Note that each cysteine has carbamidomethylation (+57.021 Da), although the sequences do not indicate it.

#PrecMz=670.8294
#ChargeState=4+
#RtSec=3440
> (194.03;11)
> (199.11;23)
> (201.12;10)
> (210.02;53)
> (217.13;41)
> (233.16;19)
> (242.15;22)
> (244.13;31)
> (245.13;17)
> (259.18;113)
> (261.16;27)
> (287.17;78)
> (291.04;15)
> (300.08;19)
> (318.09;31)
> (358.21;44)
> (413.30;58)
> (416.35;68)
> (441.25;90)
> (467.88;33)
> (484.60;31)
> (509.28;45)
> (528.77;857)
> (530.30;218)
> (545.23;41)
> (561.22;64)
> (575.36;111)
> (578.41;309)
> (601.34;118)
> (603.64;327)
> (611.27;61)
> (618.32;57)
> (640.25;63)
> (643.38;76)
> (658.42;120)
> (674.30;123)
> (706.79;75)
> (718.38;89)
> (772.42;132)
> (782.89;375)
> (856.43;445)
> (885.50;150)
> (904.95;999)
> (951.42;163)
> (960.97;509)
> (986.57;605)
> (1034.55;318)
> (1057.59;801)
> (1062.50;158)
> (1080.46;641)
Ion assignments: 244.13 -> b3, 261.16 -> y2, 300.08 -> internal-DSD-H2O, 318.09 -> internal-DSD, 509.28 -> y4, 561.22 -> b6, 603.64 -> y15^3, 618.32 -> y10^2, 674.30 -> b7, 718.38 -> y12^2, 782.89 -> y13^2, 856.43 -> y14^2, 904.95 -> y15^2
Peptide: SGVDSDIPTPFESLDVMRPQFTNK
Certainty: probable
Elemental formula: C117H182N30O40S | Precursor error: +1.3 ppm | Precursor neutral mass: 2679.288 Da | Residues the ladder does not order: S1-V3, D4-D6, P8-T9, S13-L14, D15-Q20, F21-T22, N23-K24

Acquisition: Protease used: trypsin. Spectra were acquired on Q Exactive.